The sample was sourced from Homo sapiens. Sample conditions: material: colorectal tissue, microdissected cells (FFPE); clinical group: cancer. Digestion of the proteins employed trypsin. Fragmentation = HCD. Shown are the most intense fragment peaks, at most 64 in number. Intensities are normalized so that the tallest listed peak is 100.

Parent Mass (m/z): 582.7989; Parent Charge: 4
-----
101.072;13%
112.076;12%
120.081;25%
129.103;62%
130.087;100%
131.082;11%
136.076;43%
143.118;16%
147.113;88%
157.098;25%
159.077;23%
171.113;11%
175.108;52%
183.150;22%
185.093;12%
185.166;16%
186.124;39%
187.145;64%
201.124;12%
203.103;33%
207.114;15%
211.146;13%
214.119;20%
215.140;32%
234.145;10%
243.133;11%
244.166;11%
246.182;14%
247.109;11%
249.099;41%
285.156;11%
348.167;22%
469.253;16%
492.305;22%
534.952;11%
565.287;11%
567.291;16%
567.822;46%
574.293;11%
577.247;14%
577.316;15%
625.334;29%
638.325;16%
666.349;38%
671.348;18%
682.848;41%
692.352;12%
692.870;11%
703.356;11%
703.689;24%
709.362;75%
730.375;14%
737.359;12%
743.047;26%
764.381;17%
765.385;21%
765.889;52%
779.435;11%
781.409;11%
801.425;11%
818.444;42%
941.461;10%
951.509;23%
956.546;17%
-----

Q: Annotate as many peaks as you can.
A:
  147.113 y1 +K
  246.182 y2 +V
  567.822 y11++
  625.334 y12++ +D
  682.848 y13++ +D
  764.381 y14++ +Y
  638.325 y17+++ +RQT
  671.348 y18+++ +V
  709.362 y19+++ +N
  743.047 y20+++ +T
  203.103 b2 +TT
  801.425 b7
  129.103 y1-H2O
  130.087 y1-NH3
  185.093 b2-H2O
  175.108 a2
  101.072 imm. Q
  136.076 imm. Y

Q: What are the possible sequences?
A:
* TTNVRQTYDDGAATRLMSTVK: confident